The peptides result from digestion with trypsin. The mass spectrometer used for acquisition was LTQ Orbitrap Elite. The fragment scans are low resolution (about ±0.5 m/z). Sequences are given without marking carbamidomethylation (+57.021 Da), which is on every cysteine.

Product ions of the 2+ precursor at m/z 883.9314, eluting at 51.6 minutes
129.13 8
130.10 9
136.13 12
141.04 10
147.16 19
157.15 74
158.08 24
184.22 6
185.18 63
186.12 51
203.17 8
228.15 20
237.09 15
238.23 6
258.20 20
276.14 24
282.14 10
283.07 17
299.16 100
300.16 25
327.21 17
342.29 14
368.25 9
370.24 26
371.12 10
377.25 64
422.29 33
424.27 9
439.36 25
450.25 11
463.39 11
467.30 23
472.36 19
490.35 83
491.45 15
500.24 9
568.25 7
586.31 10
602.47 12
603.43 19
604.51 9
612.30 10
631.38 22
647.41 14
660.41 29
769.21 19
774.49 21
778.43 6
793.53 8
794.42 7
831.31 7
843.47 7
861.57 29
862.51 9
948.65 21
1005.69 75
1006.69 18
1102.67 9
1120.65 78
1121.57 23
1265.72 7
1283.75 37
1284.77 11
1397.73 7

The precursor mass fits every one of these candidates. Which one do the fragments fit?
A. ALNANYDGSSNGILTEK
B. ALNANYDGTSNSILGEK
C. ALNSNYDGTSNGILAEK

A

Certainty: 99%
Labelled peaks:
| m/z | ion |
|---|---|
| 147.16 | y1 |
| 276.14 | y2 |
| 377.25 | y3 |
| 490.35 | y4 |
| 603.43 | y5 |
| 660.41 | y6 |
| 774.49 | y7 |
| 861.57 | y8 |
| 948.65 | y9 |
| 1005.69 | y10 |
| 1120.65 | y11 |
| 1283.75 | y12 |
| 1397.73 | y13 |
| 185.18 | b2 |
| 299.16 | b3 |
| 370.24 | b4 |
| 647.41 | b6 |
| 129.13 | y1-H2O |
| 130.10 | y1-NH3 |
| 258.20 | y2-H2O |
| 472.36 | y4-H2O |
| 586.31 | y5-NH3 |
| 843.47 | y8-H2O |
| 422.29 | y8-H2O^2+ |
| 1102.67 | y11-H2O |
| 1265.72 | y12-H2O |
| 282.14 | b3-NH3 |
| 467.30 | b5-NH3 |
| 157.15 | a2 |
| 342.29 | a4 |
| 136.13 | immonium Y |
| 491.45 | y4 isotope |
| 604.51 | y5 isotope |
| 862.51 | y8 isotope |
| 1006.69 | y10 isotope |
| 1121.57 | y11 isotope |
| 1284.77 | y12 isotope |